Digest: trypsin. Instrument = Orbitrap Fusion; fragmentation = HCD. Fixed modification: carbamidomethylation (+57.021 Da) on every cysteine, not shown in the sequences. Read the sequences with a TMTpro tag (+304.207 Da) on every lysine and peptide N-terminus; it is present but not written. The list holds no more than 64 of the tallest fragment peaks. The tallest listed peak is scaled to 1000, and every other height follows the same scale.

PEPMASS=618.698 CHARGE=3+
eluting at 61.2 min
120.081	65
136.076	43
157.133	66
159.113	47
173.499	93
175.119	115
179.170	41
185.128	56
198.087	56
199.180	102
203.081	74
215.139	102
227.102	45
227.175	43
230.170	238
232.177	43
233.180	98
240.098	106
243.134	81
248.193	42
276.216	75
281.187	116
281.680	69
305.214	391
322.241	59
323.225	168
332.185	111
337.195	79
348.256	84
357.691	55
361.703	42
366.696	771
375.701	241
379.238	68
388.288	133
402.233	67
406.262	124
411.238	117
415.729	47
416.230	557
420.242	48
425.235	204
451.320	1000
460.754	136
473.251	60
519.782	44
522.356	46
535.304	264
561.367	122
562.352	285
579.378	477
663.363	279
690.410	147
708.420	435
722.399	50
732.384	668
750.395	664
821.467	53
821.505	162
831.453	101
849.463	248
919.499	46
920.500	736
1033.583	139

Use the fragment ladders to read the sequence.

Converting the precursor at m/z 618.698 (3+) to neutral mass gives 1853.072 Da.

We read the y series from the C-terminus, starting from water plus a proton (19.018):
y1 451.320: +432.302 = K(+304.21)
y2 579.378: +128.058 = Q
y3 708.420: +129.042 = E
y4 821.505: +113.085 = L/I
From the last y ion to the intact peptide (MH+): 1032.57 = an unassigned stretch

Stepping through the b ions from the N-terminus, beginning from a proton (1.007):
b1 406.262: +405.255 = T with the terminal +304.21
b2 535.304: +129.042 = E
b3 663.363: +128.059 = Q
b4 750.395: +87.032 = S
b5 849.463: +99.068 = V
b6 920.500: +71.037 = A
b7 1033.583: +113.083 = L/I

Calculated mass 1853.076 Da; matched peptide TEQSVALLEQK. The mass differences alone cannot distinguish L from I.

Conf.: near certain, 99%
Explained peaks: 451.320: y1, 579.378: y2, 708.420: y3, 821.505: y4, 406.262: b1, 535.304: b2, 663.363: b3, 750.395: b4, 849.463: b5, 920.500: b6, 1033.583: b7, 561.367: y2-18, 562.352: y2-17, 281.680: y2-17^2+, 690.410: y3-18, 732.384: b4-18, 831.453: b5-18, 722.399: a4, 821.467: a5, 157.133: int(AL-28), 185.128: int(AL), 199.180: int(LL-28), 215.139: int(LE-28), 227.175: int(LL), 243.134: int(LE), 305.214: tag ion